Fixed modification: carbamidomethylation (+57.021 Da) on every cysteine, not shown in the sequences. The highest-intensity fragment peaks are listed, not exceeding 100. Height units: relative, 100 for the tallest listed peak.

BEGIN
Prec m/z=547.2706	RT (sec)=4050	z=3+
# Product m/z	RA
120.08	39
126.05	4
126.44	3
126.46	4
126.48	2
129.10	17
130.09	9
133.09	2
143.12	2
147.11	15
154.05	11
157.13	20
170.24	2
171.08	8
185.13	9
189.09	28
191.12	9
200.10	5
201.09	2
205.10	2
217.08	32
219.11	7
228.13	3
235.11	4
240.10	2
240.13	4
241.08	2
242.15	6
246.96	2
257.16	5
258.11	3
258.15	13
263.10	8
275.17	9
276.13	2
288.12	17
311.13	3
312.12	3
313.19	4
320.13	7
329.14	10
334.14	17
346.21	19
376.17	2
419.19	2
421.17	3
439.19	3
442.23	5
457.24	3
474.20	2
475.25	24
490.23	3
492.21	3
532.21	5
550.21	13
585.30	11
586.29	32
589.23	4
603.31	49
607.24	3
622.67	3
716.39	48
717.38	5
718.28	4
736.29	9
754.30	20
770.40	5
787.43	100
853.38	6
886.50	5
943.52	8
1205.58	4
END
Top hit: SEAFDFGVALQEAQK, 0.99
Molecular formula: C73H110N18O25; Theoretical neutral mass: 1638.7890 Da; Error: +0.6 ppm; Share of listed intensity explained: 87%; Bonds covered: 12 of 14; From protein: NECAP PHear domain-containing protein (SMACR_01797, A0A8S9A892); Position in protein: 141-155; Protein's organism: Sordaria macrospora; Residues the ladder does not order: S1-E2, F4-D5
Explained peaks: 120.08 immonium F | 129.10 y1-18 | 130.09 y1-17 | 147.11 y1 | 157.13 int. AL-28 | 185.13 int. AL | 189.09 a2 | 191.12 int. AF-28 | 200.10 int. AQ | 205.10 int. FG | 217.08 b2 | 219.11 int. AF | 228.13 int. GVA | 235.11 int. FD-28 | 242.15 int. LQ | 257.16 y2-18 | 258.11 int. QE | 258.15 y2-17 | 263.10 int. FD | 275.17 y2 | 288.12 b3 | 311.13 int. QEA-18 | 313.19 int. ALQ | 320.13 int. DFG | 329.14 int. QEA | 334.14 int. AFD | 346.21 y3 | 419.19 int. DFGV | 457.24 y4-18 | 475.25 y4 | 532.21 b5-18 | 550.21 b5 | 585.30 y5-18 | 586.29 y5-17 | 603.31 y5 | 716.39 y6 | 736.29 b7-18 | 754.30 b7 | 770.40 y7-17 | 787.43 y7 | 853.38 b8 | 886.50 y8 | 943.52 y9

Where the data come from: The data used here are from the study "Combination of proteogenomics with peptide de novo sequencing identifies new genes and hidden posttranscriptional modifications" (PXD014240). The sample was prepared from Sordaria macrospora. Recorded for this sample: strain: R19027 (wild type); genotype: wild type; genome: PRJNA391581; material: mycelium; time: 7 days; medium: BMM liquid medium; method: trypsin digestion, pH 8. Protease: trypsin.